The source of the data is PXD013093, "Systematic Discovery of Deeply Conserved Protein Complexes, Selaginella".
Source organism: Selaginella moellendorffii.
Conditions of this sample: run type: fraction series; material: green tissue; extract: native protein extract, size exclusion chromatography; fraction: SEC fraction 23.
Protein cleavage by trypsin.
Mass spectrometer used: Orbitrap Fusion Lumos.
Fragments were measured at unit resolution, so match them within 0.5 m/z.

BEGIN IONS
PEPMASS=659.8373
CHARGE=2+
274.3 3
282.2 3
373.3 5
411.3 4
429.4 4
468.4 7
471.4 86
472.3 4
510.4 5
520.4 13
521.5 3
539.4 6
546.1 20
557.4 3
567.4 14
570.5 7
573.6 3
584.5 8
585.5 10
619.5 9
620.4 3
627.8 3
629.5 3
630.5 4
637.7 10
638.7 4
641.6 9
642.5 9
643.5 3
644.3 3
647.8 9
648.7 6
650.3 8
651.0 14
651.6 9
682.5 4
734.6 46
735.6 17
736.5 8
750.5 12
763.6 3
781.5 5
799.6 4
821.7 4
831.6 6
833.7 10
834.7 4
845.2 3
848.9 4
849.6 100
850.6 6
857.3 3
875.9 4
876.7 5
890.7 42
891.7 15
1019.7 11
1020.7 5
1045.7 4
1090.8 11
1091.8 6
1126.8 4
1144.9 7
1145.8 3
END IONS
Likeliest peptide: EVAEGVDVM[+15.9949]VVR
ID confidence: almost certain
Modified residues: oxidation on M9; Precursor error: +0.1 ppm; Bond coverage: 9 of 11; Stretches of unproven order: E1-V2, V11-R12
Explained peaks:
m/z 734.6: y6
m/z 890.7: y8
m/z 546.1: y10 2+
m/z 735.6: y6 13C
m/z 891.7: y8 13C
m/z 567.4: b6-H2O
m/z 651.0: parent-H2O 2+
m/z 520.4: y4
m/z 1090.8: y10
m/z 1019.7: y9
m/z 585.5: b6
m/z 833.7: y7
m/z 619.5: y5
m/z 468.4: b5-H2O
m/z 1091.8: y10 13C
m/z 373.3: y3
m/z 1020.7: y9 13C
m/z 781.5: b8-H2O
m/z 799.6: b8
m/z 834.7: y7 13C
m/z 1126.8: b11-H2O
m/z 682.5: b7-H2O
m/z 1045.7: b10
m/z 429.4: b4
m/z 620.4: y5 13C
m/z 274.3: y2
m/z 521.5: y4 13C